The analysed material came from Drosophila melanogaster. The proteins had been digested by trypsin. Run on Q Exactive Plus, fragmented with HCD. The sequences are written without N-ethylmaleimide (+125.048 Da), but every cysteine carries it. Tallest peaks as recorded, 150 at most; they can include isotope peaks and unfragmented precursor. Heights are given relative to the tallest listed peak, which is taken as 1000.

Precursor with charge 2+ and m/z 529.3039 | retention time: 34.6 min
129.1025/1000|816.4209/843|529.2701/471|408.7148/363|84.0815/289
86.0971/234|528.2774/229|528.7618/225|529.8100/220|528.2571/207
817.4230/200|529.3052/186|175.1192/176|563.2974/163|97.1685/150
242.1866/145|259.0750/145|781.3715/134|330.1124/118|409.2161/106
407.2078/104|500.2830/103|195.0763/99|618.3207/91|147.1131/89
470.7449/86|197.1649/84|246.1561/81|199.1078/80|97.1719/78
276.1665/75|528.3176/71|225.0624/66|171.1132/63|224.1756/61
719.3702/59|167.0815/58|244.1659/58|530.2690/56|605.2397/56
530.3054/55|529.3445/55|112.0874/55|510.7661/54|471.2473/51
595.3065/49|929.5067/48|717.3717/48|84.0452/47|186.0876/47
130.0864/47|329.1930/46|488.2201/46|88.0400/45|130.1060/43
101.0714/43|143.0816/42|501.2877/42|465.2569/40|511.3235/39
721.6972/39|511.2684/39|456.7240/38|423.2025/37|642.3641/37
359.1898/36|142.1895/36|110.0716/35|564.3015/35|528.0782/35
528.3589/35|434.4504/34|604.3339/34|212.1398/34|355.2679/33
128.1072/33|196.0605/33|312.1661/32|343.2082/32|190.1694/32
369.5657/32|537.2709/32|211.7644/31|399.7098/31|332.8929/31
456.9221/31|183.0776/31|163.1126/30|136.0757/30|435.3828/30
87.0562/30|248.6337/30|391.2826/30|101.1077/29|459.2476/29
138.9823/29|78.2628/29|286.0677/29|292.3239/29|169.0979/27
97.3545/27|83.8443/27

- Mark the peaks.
  84.0452 -> immonium E-H2O, 84.0815 -> immonium K-NH3, 86.0971 -> immonium L/I, 101.1077 -> a1+, 112.0874 -> immonium R-NH3, 175.1192 -> y1+, 224.1756 -> b2-H2O+, 242.1866 -> b2+, 246.1561 -> y2+, 399.7098 -> y8-H2O++, 408.7148 -> y8++, 409.2161 -> y8++ 13C, 465.2569 -> y9++, 529.3052 -> precursor++, 529.8100 -> precursor++ 13C, 618.3207 -> y6+, 719.3702 -> y7+, 816.4209 -> y8+, 817.4230 -> y8+ 13C, 929.5067 -> y9+

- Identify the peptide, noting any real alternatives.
  KIPTTAAEAR (confidence 0.99)

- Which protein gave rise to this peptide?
  Protein male-specific lethal-1 (msl-1, P50535), residues 1010 to 1019 (other genes whose proteins hold it: 10).

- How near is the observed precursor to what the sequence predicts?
  Since the calculated m/z is 529.3037, the error works out to +0.5 ppm.

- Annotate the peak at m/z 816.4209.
  The ion y8+ gives the peak at m/z 816.4209; it corresponds to the last 8 residues (PTTAAEAR), charge 1+.

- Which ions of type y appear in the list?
  y1, y2, y6, y7, y8 and y9.